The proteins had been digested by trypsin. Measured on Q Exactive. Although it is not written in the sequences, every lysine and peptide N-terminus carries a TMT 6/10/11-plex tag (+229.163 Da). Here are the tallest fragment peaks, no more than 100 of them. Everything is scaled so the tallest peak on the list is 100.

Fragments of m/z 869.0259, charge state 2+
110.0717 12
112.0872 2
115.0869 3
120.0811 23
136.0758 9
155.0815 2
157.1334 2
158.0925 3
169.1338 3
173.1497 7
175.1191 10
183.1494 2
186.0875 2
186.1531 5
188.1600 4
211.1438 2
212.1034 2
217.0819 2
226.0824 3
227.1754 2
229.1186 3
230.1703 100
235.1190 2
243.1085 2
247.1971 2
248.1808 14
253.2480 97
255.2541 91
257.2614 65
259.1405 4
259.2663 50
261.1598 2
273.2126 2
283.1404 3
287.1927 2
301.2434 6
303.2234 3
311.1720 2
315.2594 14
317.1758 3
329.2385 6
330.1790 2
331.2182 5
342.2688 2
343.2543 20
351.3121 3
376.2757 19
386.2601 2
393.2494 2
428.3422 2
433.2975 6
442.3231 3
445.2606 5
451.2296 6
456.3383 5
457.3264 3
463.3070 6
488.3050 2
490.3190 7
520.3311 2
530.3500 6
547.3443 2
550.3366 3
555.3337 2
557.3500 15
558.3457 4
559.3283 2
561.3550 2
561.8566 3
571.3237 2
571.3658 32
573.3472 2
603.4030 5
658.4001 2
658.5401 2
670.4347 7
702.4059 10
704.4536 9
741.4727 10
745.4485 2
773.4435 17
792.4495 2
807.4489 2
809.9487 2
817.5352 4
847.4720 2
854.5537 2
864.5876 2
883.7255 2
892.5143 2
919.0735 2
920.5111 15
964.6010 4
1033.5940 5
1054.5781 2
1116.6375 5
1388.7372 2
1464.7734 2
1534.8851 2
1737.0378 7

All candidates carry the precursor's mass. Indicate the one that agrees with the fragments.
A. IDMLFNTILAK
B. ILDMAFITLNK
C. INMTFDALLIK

B

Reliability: very high, 99%
Peak annotations: y1 (376.2757) | y2 (490.3190) | y3 (603.4030) | y4 (704.4536) | y5 (817.5352) | y6 (964.6010) | b1 (343.2543) | b2 (456.3383) | b3 (571.3658) | b4 (702.4059) | b5 (773.4435) | b6 (920.5111) | b7 (1033.5940) | b8-H2O (1116.6375) | a1 (315.2594) | a2 (428.3422) | a5 (745.4485) | a6 (892.5143) | prec (1737.0378) | imm. F (120.0811) | tag ion (230.1703)